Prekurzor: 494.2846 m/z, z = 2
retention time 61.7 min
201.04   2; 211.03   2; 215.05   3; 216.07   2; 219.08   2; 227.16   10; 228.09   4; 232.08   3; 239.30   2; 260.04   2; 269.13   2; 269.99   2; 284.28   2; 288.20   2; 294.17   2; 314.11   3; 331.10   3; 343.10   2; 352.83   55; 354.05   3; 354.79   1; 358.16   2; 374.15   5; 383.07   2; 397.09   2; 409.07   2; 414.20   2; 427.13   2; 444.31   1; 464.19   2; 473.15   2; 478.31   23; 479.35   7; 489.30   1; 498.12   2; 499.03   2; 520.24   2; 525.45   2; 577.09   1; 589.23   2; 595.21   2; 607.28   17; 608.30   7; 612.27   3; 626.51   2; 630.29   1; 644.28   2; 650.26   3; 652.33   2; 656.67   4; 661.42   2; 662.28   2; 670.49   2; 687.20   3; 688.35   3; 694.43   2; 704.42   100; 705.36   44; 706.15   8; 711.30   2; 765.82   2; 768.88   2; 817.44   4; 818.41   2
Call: GLIPEFVGR, 0.99
Mods: none
Molecular formula: C46H74N12O12
Calculated mass: 986.5549 Da
Bonds covered: 6 of 8
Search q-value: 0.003
Peptide ends: one end was not made by the enzyme
Peak annotations:
215.05 → y2-17
232.08 → y2
284.28 → b3
314.11 → y3-17
331.10 → y3
352.83 → y6^2
478.31 → y4
479.35 → y4 isotope
607.28 → y5
608.30 → y5 isotope
704.42 → y6
705.36 → y6 isotope
817.44 → y7
818.41 → y7 isotope

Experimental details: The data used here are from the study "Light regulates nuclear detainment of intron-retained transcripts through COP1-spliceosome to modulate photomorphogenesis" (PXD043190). Species: Arabidopsis thaliana. Sample details: genotype: DCS5 overexpression (YFP tag); treatment: immunoprecipitation bait DCS5 (YFP tag). Enzyme used for proteolysis: trypsin. Fragmentation: HCD; instrument: Orbitrap Fusion. Fragment m/z values are accurate only to about 0.5.